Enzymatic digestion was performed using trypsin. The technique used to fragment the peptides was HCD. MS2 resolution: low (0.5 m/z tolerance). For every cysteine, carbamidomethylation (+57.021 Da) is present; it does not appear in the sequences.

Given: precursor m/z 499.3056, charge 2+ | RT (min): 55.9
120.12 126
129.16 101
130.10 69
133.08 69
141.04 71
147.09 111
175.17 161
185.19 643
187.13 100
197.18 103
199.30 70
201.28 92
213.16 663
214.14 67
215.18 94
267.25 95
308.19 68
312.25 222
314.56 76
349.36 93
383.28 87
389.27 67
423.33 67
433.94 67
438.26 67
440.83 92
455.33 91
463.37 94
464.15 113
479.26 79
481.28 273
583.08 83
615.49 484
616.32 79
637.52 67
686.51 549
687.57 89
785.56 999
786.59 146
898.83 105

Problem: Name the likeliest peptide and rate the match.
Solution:
* VLVAPELTR (prob. 99%)

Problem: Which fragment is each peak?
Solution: 175.17 = y1; 185.19 = a2; 213.16 = b2; 308.19 = y5++; 312.25 = b3; 383.28 = b4; 389.27 = y3; 615.49 = y5; 616.32 = y5 M+1; 686.51 = y6; 687.57 = y6 M+1; 785.56 = y7; 786.59 = y7 M+1; 898.83 = y8

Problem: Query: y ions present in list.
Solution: y1, y3, y5, y6, y7 and y8.

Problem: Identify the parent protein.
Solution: Aspartate--tRNA(Asp) ligase (aspS1, Q9RUN7), residues 317 to 325.

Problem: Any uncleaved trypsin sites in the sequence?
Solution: Missed cleavages: none.